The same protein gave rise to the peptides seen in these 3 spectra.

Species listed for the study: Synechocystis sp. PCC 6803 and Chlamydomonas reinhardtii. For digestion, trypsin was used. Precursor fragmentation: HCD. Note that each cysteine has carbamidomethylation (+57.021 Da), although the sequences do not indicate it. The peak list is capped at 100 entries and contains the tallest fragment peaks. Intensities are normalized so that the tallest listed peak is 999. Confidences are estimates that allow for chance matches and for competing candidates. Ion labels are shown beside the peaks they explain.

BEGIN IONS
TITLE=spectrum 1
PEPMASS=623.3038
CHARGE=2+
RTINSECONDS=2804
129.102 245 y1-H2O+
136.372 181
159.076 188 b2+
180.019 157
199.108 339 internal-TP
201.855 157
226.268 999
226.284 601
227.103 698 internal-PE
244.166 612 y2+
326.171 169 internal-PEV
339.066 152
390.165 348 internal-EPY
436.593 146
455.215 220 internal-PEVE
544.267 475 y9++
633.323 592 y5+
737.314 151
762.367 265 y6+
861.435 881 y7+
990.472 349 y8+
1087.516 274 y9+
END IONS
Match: GTPEVEPYEPK 99%

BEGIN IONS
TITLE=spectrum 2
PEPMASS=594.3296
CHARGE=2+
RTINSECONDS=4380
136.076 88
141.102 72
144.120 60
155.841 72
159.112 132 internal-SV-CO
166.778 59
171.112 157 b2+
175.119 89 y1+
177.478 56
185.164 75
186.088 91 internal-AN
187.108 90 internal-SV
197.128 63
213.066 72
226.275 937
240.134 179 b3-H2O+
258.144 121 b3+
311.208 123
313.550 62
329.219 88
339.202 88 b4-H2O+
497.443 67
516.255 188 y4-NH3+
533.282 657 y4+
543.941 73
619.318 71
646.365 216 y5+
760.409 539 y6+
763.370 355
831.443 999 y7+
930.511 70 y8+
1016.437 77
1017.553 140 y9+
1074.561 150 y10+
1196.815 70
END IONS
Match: LGSVANLPNFR 99%

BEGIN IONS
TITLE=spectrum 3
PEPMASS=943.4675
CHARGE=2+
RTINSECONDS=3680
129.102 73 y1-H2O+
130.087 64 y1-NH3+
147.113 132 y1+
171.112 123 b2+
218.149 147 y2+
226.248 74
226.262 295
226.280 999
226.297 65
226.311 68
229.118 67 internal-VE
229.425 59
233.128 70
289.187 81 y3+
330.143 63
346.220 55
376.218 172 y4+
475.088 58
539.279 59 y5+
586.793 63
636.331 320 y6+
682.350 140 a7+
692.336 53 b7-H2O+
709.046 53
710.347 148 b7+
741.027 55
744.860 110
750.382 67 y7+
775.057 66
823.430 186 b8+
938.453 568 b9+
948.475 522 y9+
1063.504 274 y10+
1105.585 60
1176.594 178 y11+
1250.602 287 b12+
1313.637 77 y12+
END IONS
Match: GLVESSHLDPTNPYSAAK 99%

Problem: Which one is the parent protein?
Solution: NAD(P)-binding domain-containing protein (CHLRE_02g083800v5, A0A2K3E0N9, Chlamydomonas reinhardtii).

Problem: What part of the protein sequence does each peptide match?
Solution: GTPEVEPYEPK (8-18), LGSVANLPNFR (61-71), GLVESSHLDPTNPYSAAK (157-174).

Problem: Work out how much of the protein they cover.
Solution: 40 of 367 residues covered (11%).